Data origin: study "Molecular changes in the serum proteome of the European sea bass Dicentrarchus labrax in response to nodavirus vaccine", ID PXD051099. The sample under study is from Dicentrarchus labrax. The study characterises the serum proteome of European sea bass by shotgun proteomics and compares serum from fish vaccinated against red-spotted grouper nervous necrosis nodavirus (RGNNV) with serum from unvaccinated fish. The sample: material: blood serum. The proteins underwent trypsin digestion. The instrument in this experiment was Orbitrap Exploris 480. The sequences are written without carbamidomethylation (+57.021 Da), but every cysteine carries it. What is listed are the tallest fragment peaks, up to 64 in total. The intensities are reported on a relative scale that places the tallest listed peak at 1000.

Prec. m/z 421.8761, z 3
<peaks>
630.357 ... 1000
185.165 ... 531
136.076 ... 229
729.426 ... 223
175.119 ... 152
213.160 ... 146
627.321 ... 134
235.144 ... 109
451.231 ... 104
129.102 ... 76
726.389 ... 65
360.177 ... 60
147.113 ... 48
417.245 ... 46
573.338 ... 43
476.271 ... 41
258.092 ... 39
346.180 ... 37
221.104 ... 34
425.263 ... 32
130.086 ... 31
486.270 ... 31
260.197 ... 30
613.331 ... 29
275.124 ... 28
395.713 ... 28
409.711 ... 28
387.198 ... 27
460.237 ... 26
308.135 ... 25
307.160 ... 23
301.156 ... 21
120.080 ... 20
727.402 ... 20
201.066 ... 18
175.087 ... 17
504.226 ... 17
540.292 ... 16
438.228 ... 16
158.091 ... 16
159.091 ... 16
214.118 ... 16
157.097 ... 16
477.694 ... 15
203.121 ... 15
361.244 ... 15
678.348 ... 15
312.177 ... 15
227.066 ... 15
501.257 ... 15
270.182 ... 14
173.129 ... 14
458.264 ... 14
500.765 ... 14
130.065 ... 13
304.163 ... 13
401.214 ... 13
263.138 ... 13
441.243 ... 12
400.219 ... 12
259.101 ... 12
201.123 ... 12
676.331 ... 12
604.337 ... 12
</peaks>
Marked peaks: 175.119 y1 +R | 312.177 y2 +H | 425.263 y3 +I | 540.292 y4 +D | 627.321 y5 +S | 726.389 y6 +V | 263.138 b2 +YV | 158.091 y1-NH3 | 235.144 a2 | 136.076 Y immonium
Ranked matches: {"YVGSMVSDIHR": 0.99}
Calculated monoisotopic mass: 1262.6078 Da | Matched intensity: 20% | Bond coverage: 7 of 10 | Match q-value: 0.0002 | Protein: Fructose-1,6-bisphosphatase isozyme 2 (A0A8C4I3W4) | Protein's organism: Dicentrarchus labrax | Measured neutral mass: 1262.606 Da